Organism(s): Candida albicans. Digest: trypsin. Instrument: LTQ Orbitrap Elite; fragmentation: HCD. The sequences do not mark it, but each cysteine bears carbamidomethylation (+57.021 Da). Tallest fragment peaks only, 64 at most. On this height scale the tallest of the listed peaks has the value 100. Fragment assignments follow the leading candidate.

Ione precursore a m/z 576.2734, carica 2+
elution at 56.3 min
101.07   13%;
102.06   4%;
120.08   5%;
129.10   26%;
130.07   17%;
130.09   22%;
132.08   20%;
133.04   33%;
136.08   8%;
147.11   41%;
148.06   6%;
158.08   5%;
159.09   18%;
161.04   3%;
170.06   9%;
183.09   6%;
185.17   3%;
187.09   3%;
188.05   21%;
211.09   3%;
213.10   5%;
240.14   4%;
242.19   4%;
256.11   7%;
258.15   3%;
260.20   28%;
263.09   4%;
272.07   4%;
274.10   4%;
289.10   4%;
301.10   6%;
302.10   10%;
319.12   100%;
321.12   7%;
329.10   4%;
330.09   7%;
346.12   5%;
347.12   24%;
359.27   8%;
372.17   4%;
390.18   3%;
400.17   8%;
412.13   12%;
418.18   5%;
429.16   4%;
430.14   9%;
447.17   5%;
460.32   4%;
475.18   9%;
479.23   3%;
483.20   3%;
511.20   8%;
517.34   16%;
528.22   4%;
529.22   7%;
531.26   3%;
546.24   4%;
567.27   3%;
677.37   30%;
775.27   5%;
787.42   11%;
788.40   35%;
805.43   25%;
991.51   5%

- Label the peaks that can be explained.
  147.11,y1 +K
260.20,y2 +L
359.27,y3 +V
460.32,y4 +T
517.34,y5 +G
677.37,y6 +C
805.43,y7 +Q
991.51,y8 +W
347.12,b2 +CW
475.18,b3 +Q
129.10,y1-H2O
130.09,y1-NH3
242.19,y2-H2O
787.42,y7-H2O
788.40,y7-NH3
775.27,b6-H2O
133.04,a1
319.12,a2
567.27,p-H2O++
240.14,int GTV-H2O
258.15,int GTV
289.10,int QC
346.12,int QCG
418.18,int CGTV
447.17,int QCGT
101.07,Q immonium
159.09,W immonium

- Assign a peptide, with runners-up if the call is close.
  CWQCGTVLK (prob. 0.99)